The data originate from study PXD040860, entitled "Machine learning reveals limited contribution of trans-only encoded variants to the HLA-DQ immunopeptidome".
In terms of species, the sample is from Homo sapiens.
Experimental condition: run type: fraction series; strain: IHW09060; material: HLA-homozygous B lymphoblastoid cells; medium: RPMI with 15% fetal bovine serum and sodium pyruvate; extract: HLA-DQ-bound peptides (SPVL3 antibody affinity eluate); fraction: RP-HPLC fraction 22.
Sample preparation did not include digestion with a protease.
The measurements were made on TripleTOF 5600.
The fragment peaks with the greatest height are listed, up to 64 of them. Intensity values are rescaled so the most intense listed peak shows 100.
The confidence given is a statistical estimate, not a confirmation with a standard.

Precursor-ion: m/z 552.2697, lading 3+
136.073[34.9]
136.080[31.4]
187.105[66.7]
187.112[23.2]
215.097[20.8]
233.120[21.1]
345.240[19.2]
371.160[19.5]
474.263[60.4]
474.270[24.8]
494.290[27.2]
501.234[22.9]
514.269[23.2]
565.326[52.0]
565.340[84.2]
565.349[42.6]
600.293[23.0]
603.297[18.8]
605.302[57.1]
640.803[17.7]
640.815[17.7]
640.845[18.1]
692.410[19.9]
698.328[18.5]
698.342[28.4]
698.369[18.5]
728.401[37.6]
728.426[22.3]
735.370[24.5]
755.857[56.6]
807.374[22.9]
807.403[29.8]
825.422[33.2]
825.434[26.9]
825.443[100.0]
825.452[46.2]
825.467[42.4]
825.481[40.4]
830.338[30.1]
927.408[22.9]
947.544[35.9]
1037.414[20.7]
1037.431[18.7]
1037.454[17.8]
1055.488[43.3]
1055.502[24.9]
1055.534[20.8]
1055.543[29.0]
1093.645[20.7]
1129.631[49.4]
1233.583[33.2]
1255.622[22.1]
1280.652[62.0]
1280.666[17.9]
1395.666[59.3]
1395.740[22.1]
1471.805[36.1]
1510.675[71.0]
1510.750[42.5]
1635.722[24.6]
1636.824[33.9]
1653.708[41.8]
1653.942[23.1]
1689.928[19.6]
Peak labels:
- immonium Y, 136.073
- a2, 187.105
- b2, 215.097
- y4, 494.290
- b5, 501.234
- y5, 565.340
- b6, 600.293
- y6, 728.401
- y7, 825.452
- b8, 830.338
- b9, 927.408
- y9, 1055.502
- y11, 1255.622
Top hit: DVGQTVDDPYATFVK (very high, 99%)
Mods: none; Chemical formula: C74H111N17O26; Monoisotopic mass: 1653.7886 Da; Error: -0.8 ppm; Matched intensity: 22%; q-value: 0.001; Protein's organism: Homo sapiens; Measured neutral mass: 1653.787 Da; Order not shown by the fragments: D1-V2, G3-Q4, T12-K15